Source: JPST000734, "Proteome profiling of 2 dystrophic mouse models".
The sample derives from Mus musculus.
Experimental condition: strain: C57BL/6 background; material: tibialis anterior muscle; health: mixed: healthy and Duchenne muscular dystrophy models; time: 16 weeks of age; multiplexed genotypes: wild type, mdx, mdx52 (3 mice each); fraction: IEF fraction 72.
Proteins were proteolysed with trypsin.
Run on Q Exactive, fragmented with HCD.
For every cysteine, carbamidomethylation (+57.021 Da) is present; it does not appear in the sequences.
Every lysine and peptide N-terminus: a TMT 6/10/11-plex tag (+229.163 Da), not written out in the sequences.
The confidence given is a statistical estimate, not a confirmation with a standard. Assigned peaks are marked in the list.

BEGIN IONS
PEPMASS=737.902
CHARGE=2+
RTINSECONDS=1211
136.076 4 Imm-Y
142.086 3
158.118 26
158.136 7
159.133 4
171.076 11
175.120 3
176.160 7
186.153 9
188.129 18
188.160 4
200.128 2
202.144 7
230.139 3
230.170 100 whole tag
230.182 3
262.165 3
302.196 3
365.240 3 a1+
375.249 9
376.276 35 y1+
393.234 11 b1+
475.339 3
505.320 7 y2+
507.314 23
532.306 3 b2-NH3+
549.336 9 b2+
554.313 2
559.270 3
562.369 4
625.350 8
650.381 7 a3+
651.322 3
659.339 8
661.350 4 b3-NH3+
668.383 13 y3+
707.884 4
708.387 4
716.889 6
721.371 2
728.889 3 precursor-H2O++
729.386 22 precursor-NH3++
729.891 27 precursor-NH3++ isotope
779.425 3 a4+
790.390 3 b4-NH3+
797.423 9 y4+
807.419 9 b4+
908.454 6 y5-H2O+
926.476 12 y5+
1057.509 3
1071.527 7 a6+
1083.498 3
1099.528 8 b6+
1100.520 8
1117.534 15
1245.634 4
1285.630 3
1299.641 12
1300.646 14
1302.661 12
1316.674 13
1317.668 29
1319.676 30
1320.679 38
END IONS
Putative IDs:
#1 YREEYEK [0.99]
Matched intensity: 45% | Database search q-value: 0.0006 | Neutral mass: 1473.789 Da